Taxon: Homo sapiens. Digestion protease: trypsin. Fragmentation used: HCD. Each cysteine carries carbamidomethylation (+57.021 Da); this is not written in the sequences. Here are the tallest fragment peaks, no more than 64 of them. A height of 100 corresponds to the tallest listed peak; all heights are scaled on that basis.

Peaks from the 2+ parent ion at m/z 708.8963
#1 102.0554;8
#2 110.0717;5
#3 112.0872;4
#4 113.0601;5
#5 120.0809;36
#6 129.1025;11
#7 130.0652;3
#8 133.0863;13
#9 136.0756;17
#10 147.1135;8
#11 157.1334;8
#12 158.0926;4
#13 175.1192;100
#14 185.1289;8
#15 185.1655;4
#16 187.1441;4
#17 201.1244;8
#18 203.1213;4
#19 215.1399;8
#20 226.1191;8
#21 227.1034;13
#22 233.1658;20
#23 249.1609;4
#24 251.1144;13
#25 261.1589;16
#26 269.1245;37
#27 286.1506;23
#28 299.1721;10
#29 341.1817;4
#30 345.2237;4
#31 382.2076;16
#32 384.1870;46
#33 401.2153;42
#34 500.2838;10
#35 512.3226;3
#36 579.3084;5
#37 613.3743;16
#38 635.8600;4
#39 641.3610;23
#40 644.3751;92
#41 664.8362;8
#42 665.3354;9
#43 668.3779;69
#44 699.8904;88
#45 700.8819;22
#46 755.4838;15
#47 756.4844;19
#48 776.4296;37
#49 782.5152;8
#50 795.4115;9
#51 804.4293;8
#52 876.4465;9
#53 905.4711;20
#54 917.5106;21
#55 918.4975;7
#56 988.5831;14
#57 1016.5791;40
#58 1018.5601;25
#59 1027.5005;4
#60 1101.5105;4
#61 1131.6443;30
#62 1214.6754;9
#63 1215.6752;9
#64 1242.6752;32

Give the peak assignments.
175.1192: y1+ | 644.3751: y10++ | 699.8904: precursor-H2O++ | 384.1870: y3-NH3+ | 401.2153: y3+ | 1016.5791: b8+ | 269.1245: b2-NH3+ | 776.4296: y6+ | 1242.6752: b10+ | 1131.6443: y9+ | 1018.5601: y8+ | 641.3610: b5+ | 286.1506: b2+ | 917.5106: b7+ | 905.4711: y7+ | 136.0756: imm. Y | 613.3743: y5+ | 382.2076: b3-NH3+ | 988.5831: a8+ | 227.1034: int(PE) | 500.2838: y4+ | 1215.6752: a10+ iso1 | 1214.6754: a10+ | 804.4293: b6+ | 102.0554: a1+ | 635.8600: y10-NH3++ | 158.0926: y1-NH3+ | 112.0872: imm. R-NH3 | 512.3226: b4+

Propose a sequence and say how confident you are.
1. ERIIEYLVPER (prob. 99%)

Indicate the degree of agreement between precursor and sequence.
That is an error of +0.6 ppm, since the calculated m/z is 708.8959.

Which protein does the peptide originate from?
Formimidoyltransferase-cyclodeaminase (FTCD, O95954), residues 319 to 329.

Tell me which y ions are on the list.
y1, y3, y4, y5, y6, y7, y8, y9 and y10.